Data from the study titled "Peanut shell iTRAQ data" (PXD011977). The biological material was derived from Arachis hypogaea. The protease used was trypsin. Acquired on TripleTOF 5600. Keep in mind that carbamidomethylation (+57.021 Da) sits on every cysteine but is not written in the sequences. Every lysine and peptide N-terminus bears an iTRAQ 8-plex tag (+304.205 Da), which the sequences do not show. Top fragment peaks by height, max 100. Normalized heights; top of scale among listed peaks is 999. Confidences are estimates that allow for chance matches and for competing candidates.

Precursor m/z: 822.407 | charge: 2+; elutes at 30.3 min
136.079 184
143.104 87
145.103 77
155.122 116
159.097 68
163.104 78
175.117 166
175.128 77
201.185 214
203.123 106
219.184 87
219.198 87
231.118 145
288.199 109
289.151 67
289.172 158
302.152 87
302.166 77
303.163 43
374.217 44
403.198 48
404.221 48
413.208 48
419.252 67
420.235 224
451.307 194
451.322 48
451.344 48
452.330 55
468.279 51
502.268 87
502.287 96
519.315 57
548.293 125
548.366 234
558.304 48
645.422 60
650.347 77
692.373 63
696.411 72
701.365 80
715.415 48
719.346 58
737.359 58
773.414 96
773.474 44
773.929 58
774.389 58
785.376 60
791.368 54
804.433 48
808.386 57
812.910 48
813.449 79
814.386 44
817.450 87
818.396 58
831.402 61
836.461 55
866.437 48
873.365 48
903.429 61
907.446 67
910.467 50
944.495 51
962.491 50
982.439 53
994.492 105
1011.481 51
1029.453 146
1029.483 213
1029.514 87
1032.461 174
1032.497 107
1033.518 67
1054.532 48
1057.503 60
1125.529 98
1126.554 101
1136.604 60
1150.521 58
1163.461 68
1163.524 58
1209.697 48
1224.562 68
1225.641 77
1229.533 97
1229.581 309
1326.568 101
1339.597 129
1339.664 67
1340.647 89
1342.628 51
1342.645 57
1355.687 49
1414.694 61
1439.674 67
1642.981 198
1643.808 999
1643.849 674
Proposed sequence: DVMSVAFSVDNR
P(correct): 90%
Monoisotopic mass: 1642.8292 Da; Share of listed intensity explained: 11%; From protein: Uncharacterized protein (Ahy_B05g075272, A0A444Z0X7); Precursor neutral mass: 1642.799 Da; Residues whose order the peaks leave open: F7-D10
Matched peaks:
| m/z | ion |
|---|---|
| 175.117 | y1 |
| 737.359 | y6 |
| 808.386 | y7 |
| 907.446 | y8 |
| 994.492 | y9 |
| 1125.529 | y10 |
| 420.235 | b1 |
| 519.315 | b2 |
| 650.347 | b3 |
| 836.461 | b5 |
| 1355.687 | b10 |
| 719.346 | y6-H2O |
| 791.368 | y7-NH3 |